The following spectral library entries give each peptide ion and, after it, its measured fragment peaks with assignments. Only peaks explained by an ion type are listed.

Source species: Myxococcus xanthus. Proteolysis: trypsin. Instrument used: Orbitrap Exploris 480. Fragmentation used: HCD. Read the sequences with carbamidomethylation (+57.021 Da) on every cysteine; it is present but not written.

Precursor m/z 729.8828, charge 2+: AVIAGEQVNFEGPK
- 284.197 [49.8] = b3
- 301.187 [16.7] = y3
- 355.236 [10.1] = b4
- 430.231 [10.0] = y4
- 577.303 [11.0] = y5
- 588.289 [8.1] = y11++
- 691.342 [38.8] = y6
- 790.409 [27.0] = y7
- 901.446 [7.5] = y8-NH3
- 918.469 [25.6] = y8
- 1047.510 [18.1] = y9
- 1104.531 [100.0] = y10
- 1175.568 [85.7] = y11
- 1288.653 [19.3] = y12
Confidence in the match: near certain

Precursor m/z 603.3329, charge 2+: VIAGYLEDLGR
- 284.197 [3.8] = b3
- 292.130 [4.7] = AGY internal
- 341.218 [2.5] = b4
- 345.225 [9.8] = y3
- 433.232 [2.3] = y7++
- 452.731 [4.3] = y8-H2O++
- 460.251 [7.2] = y4
- 589.293 [14.6] = y5
- 702.382 [24.1] = y6
- 865.436 [11.1] = y7
- 904.447 [11.9] = y8-H2O
- 922.464 [35.1] = y8
- 993.500 [100.0] = y9
- 1106.578 [4.4] = y10
Confidence in the match: very likely

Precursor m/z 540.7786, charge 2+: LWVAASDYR
- 272.176 [39.0] = a2
- 300.170 [60.1] = b2
- 338.182 [50.9] = y2
- 399.240 [6.0] = b3
- 682.314 [63.7] = y6
- 781.383 [100.0] = y7
- 967.454 [10.2] = y8
Confidence in the match: near certain

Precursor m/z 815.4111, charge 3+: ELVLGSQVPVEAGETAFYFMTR
- 276.170 [19.9] = y2
- 324.191 [29.9] = b3-H2O
- 326.174 [46.5] = PVE internal
- 342.203 [31.7] = b3
- 554.277 [42.0] = y4
- 700.313 [30.6] = y5-NH3
- 717.343 [65.1] = y5
- 727.407 [23.8] = b7
- 808.451 [33.0] = b8-H2O
- 826.471 [75.6] = b8
- 864.412 [100.0] = y6
- 935.448 [44.2] = y7
- 1036.512 [28.9] = y8
- 1165.537 [23.3] = y9
- 1222.567 [58.8] = y10
Confidence in the match: near certain

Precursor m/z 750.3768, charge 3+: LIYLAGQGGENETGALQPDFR
- 277.157 [9.1] = IY internal
- 322.187 [59.6] = y2
- 322.662 [7.1] = y5-H2O++
- 390.238 [32.8] = b3
- 461.276 [10.4] = IYLA internal
- 503.326 [10.2] = b4
- 534.267 [100.0] = y4
- 574.362 [14.4] = b5
- 644.309 [11.8] = y5-H2O
- 662.324 [36.3] = y5
- 742.408 [6.0] = b7-NH3
- 759.446 [6.9] = b7
- 775.411 [30.2] = y6
- 846.446 [12.7] = y7
- 903.468 [49.0] = y8
- 1004.515 [24.9] = y9
Confidence in the match: near certain